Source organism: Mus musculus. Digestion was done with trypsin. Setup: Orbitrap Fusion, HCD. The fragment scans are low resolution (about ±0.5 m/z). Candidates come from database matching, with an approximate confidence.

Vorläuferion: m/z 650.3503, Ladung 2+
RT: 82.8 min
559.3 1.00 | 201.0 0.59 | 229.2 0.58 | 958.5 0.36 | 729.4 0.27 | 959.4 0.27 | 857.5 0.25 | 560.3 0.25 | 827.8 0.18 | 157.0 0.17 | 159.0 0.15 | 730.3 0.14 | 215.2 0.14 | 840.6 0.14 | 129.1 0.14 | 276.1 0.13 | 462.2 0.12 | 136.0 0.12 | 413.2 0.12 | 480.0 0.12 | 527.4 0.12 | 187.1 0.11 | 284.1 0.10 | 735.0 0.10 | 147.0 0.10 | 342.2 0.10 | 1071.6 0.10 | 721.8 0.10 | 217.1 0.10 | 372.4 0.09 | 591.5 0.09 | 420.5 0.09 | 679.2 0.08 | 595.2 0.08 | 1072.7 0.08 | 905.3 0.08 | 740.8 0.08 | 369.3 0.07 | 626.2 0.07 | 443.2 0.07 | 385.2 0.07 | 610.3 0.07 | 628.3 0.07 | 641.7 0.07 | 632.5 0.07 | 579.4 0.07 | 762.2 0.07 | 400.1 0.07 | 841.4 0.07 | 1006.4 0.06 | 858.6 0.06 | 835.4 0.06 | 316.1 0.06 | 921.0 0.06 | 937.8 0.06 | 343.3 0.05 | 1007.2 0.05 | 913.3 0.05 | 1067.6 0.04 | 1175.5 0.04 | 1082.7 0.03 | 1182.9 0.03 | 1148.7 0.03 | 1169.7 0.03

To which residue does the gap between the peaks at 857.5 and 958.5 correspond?
The step is 101.0; threonine (T) has residue mass 101.0 and matches it.

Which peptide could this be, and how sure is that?
  DLLTQGIPWEK - 0.99

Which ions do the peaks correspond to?
  129.1 y1-H2O+
  147.0 y1+
  159.0 W immonium
  201.0 a2+
  229.2 b2+
  276.1 y2+
  342.2 b3+
  443.2 b4+
  462.2 y3+
  480.0 y8++
  527.4 y9-H2O++
  559.3 y4+
  560.3 y4+ M+1
  610.3 b6-H2O+
  628.3 b6+
  729.4 y6+
  730.3 y6+ M+1
  857.5 y7+
  858.6 y7+ M+1
  958.5 y8+
  959.4 y8+ M+1
  1071.6 y9+
  1072.7 y9+ M+1

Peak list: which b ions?
b2, b3, b4 and b6.

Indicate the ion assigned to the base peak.
Peak m/z 559.3 -> y4+: the last 4 residues (PWEK), charge 1+.

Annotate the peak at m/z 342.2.
m/z 342.2 is b3+: the first 3 residues (DLL), charge 1+.